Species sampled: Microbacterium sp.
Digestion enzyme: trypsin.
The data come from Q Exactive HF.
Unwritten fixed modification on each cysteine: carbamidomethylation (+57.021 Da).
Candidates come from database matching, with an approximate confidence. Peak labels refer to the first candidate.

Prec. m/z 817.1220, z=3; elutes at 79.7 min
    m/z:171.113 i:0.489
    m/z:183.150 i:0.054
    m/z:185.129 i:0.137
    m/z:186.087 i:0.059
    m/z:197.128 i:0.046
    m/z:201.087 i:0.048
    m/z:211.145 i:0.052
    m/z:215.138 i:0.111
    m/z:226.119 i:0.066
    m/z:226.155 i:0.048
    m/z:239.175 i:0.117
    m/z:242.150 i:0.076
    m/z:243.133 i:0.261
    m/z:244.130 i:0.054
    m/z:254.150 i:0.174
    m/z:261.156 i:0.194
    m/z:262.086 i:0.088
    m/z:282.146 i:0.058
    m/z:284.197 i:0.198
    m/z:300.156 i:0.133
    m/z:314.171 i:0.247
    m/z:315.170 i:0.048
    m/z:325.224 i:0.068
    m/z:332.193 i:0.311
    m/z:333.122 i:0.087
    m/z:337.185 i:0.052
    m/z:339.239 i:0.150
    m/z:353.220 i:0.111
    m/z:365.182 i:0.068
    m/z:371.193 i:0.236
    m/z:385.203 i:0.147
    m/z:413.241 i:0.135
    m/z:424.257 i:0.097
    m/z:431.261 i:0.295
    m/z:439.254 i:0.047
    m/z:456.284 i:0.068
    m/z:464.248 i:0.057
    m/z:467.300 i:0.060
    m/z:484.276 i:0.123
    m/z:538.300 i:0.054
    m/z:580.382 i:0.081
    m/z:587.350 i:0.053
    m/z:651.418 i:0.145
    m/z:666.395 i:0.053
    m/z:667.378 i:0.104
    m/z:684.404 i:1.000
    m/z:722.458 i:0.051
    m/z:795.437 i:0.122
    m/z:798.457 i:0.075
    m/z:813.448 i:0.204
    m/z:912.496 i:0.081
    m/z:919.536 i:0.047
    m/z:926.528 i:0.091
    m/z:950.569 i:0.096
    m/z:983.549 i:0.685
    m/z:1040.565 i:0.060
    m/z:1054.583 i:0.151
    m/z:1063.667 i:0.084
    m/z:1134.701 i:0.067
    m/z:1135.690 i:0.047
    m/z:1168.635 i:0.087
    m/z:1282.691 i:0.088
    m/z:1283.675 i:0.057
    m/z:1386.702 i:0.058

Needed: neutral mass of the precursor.
2448.344 Da, obtained as 3 × (m/z − 1.00728).

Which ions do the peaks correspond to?
261.156	y2+ +NK
332.193	y3+ +A
431.261	y4+ +V
587.350	y6+ +GV
684.404	y7+ +P
813.448	y8+ +E
926.528	y9+ +L
983.549	y10+ +G
1054.583	y11+ +A
1168.635	y12+ +N
1386.702	y14+ +AM[+15.9949]
171.113	b2+ +VA
284.197	b3+ +I
413.241	b4+ +E
484.276	b5+ +A
950.569	b9+
1134.701	b11+ +IA
244.130	y2-NH3+
315.170	y3-NH3+
667.378	y7-NH3+
795.437	y8-H2O+
456.284	a5+
183.150	int(PL-CO)
185.129	int(AI)
186.087	int(NA)
201.087	int(EA)
211.145	int(PL)
215.138	int(IE-CO)
242.150	int(QI)
243.133	int(IE)
254.150	int(PGV)
262.086	int(M[+15.9949]N)
282.146	int(GLE-H2O)
300.156	int(GLE)
314.171	int(AIE)
333.122	int(AM[+15.9949]N)
339.239	int(PLK)
353.220	int(PGVV)
371.193	int(AGLE)
424.257	int(PGVVA)
467.300	int(PLKQ)
538.300	int(PGVVAN)
580.382	int(PLKQI)
651.418	int(PLKQIA)

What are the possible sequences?
#1 VAIEAPLKQIAM[+15.9949]NAGLEPGVVANK [near certain]

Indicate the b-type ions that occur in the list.
b2, b3, b4, b5, b9 and b11.

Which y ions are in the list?
y2, y3, y4, y6, y7, y8, y9, y10, y11, y12 and y14.

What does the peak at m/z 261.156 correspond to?
For m/z 261.156, the assignment is y2+: the last 2 residues (NK), charge 1+.

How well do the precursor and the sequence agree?
Using the theoretical m/z of 817.1210, one obtains an error of +1.3 ppm.